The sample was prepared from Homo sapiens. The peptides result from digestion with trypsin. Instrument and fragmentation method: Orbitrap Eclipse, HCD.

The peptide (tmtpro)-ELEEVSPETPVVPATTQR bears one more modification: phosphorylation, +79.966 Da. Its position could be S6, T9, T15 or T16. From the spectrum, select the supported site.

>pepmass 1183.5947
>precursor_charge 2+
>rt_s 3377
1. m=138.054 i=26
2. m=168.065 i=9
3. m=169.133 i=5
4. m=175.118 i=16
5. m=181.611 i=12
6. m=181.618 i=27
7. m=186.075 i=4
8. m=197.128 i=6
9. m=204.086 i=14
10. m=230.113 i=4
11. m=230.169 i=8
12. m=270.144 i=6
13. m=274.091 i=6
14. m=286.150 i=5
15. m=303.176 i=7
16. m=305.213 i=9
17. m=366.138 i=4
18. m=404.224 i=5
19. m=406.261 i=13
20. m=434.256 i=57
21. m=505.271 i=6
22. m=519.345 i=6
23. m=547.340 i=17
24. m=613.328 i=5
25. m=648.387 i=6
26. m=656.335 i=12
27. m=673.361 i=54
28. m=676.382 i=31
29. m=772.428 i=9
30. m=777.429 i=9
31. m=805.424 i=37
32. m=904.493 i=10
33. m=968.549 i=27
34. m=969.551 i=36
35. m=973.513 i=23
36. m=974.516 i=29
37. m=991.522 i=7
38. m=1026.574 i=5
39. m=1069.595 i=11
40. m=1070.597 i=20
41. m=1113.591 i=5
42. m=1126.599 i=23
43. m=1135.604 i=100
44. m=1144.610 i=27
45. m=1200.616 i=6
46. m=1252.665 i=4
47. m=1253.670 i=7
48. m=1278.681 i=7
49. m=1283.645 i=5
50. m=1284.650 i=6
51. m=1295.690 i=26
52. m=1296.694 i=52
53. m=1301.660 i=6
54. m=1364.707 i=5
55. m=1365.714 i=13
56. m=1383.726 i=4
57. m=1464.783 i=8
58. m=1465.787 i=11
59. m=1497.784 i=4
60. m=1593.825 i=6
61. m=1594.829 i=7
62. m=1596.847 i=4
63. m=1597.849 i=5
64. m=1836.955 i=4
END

Result: site S6, (tmtpro)-ELEEVS(ph)PETPVVPATTQR. Fits S6, not T9: y10 at 1069.595 and y12 at 1295.690. The assignment to S6 agrees with y6 at 673.361, y9 at 968.549 and y12 at 1295.690, while the assignment to T15 does not. y6 at 673.361, y9 at 968.549 and y12 at 1295.690: consistent with S6, not with T16.

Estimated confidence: 0.99
Ion assignments: 169.133 = int(PV-CO); 175.118 = y1; 197.128 = int(PV); 230.113 = int(TQ); 270.144 = int(PAT); 286.150 = y2-NH3; 303.176 = y2; 305.213 = cleaved tag; 404.224 = y3; 406.261 = a1; 434.256 = b1; 505.271 = y4; 519.345 = a2; 547.340 = b2; 648.387 = a3; 656.335 = y6-NH3; 673.361 = y6; 676.382 = b3; 772.428 = y7; 777.429 = a4; 805.424 = b4; 904.493 = b5; 968.549 = y9; 973.513 = b6-H3PO4; 1069.595 = y10; 1295.690 = y12; 1364.707 = y13-H3PO4